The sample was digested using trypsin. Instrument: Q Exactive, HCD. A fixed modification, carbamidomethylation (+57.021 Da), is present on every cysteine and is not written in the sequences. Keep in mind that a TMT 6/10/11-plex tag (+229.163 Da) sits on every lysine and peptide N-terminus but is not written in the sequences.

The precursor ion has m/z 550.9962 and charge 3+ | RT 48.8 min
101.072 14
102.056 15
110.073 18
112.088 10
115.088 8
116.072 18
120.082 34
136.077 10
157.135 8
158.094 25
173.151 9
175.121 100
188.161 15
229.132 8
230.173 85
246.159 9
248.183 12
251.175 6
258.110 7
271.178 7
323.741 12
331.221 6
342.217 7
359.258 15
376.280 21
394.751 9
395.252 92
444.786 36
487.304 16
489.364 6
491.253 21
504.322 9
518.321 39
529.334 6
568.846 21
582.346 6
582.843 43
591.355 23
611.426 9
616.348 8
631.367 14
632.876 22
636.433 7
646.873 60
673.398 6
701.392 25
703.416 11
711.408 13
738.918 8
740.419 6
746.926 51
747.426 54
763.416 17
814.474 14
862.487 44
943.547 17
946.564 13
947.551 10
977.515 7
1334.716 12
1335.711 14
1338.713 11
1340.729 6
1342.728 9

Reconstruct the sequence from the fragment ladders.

The precursor, m/z 550.9962 with charge state 3+, has neutral mass 1649.967 Da.

Starting from water plus a proton (19.018), the y series reads from the C-terminus:
y1 175.121: +156.103 = R
y2 246.159: +71.038 = A
y4 487.304: +241.145 = possibly L/I + Q (order not shown)
y5 616.348: +129.044 = E
y6 763.416: +147.068 = F
y7 862.487: +99.071 = V
y8 977.515: +115.028 = D
Mass difference, last y ion to MH+: 673.46 = possibly K(+229.16) + S, after taking off the terminal +229.16 (order not shown)

The steps fix [673.46]DVFE[241.145]AR, where a mass stands for residues that they leave open.

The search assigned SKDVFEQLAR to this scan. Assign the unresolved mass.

- [TMT6plex]-SK[TMT6plex]: calculated 673.453, observed 673.46
- QL: calculated 241.143, observed 241.145
Peptide mass: 1649.951 Da (calculated).

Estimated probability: 0.99
Marked peaks: imm. Q (101.072) | imm. E (102.056) | imm. R-17 (112.088) | imm. F (120.082) | y1-17 (158.094) | y1 (175.121) | y2-17 (229.132) | tag ion (230.173) | y2 (246.159) | internal-EQ (258.110) | y3-17 (342.217) | b3(2+) (395.252) | b4(2+) (444.786) | y4 (487.304) | b5(2+) (518.321) | b6(2+) (582.843) | y5 (616.348) | b7(2+) (646.873) | b8(2+) (703.416) | y6 (763.416) | y7 (862.487) | y8 (977.515)